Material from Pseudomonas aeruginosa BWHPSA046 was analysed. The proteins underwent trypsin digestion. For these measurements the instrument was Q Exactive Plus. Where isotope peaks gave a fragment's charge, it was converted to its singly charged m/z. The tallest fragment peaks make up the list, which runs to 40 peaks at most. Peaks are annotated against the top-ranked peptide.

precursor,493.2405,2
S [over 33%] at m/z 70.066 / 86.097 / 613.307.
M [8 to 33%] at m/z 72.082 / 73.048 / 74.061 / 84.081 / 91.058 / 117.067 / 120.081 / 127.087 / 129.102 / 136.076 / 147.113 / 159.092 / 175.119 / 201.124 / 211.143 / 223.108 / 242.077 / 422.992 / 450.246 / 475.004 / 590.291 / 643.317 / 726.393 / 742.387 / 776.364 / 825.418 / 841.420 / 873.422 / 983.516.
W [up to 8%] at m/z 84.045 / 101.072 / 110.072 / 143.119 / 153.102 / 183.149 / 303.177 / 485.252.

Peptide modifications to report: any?
No, nothing to report.

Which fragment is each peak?
175.119: y1 +R; 303.177: y2 +Q; 450.246: y3 +F; 613.307: y4 +Y; 726.393: y5 +L; 841.420: y6 +D; 242.077: b3-H2O; 117.067: a2; 84.045: immonium Q-NH3; 86.097: immonium L/I; 101.072: immonium Q; 120.081: immonium F; 136.076: immonium Y

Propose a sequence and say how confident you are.
GSDLYFQR - 99%

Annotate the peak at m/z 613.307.
The peak at m/z 613.307 is y4: the last 4 residues (YFQR), charge 1+.

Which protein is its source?
Aminopeptidase N (pepN, A0A0C7CZ53), residues 409 to 416; number of other genes with the same peptide: 1.

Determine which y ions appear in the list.
y1, y2, y3, y4, y5 and y6.

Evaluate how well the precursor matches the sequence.
By calculation the m/z is 493.2405, which means an error of 0.0 ppm.